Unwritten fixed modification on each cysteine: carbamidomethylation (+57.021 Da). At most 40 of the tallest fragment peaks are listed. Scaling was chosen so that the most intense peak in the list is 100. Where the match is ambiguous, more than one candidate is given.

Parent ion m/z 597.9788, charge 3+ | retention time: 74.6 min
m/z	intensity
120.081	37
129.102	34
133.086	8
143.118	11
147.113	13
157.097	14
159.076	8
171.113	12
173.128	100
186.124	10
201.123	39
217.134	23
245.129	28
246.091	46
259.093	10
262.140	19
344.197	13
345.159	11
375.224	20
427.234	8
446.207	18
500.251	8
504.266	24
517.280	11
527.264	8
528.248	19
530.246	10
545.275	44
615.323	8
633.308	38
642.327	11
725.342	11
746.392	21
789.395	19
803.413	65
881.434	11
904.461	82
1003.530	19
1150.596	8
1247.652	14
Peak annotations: 147.113 (y1 +K), 262.140 (y2 +D), 375.224 (y3 +L), 504.266 (y4 +E), 633.308 (y5 +E), 746.392 (y6 +L), 803.413 (y7 +G), 904.461 (y8 +T), 1003.530 (y9 +V), 1150.596 (y10 +F), 1247.652 (y11 +P), 201.123 (b2 +SL), 446.207 (b4 +MN), 545.275 (b5 +V), 642.327 (b6 +P), 789.395 (b7 +F), 129.102 (y1-H2O), 615.323 (y11-H2O++), 527.264 (b5-H2O), 528.248 (b5-NH3), 173.128 (a2), 517.280 (a5), 143.118 (internal GL-CO), 159.076 (internal TG), 171.113 (internal GL), 217.134 (internal PF-CO), 245.129 (internal PF), 246.091 (internal MN), 259.093 (internal EE), 344.197 (internal VPF), 345.159 (internal MNV), 120.081 (imm F)
Best candidate: SLMNVPFVTGLEELDK [99%]
PTMs: none
Explained intensity: 91%
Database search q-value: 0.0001
Protein's organism: Dehalobacter restrictus
Neutral mass: 1790.915 Da
Residues whose order the peaks leave open: S1-L2, M3-N4

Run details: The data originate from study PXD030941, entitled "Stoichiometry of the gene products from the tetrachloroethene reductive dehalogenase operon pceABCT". Species: Dehalobacter restrictus. Digestion was done with trypsin. The instrument was Orbitrap Exploris 480, and the fragmentation method was HCD.